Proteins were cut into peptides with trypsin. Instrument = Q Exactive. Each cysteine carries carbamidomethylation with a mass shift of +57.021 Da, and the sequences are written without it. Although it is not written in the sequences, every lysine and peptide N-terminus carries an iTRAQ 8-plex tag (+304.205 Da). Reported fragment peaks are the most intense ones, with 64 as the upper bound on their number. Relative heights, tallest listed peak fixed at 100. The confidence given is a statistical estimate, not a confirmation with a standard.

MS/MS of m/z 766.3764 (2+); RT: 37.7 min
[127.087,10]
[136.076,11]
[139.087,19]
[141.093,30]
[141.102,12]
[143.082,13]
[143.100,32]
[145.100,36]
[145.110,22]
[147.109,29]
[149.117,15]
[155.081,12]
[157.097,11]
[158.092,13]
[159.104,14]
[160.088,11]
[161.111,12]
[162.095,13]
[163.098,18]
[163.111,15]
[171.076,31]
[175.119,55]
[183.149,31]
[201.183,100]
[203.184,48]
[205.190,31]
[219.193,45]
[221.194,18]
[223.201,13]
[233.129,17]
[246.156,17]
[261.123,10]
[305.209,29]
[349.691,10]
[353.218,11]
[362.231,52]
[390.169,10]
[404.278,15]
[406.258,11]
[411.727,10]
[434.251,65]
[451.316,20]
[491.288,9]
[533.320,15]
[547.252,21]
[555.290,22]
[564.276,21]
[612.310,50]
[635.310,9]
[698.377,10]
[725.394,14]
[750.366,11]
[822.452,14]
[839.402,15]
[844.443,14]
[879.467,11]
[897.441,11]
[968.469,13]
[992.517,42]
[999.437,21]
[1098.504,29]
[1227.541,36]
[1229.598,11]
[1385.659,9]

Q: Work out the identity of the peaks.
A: imm. Y = 136.076, y1-NH3 = 158.092, y1 = 175.119, whole tag = 305.209, a1 = 406.258, b1 = 434.251, b2 = 533.320, y4-NH3 = 547.252, y4 = 564.276, y5 = 635.310, b4 = 750.366, y7 = 839.402, b5 = 897.441, b6 = 968.469, y8 = 999.437, y9 = 1098.504

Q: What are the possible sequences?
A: EVCGFAPYER (0.99)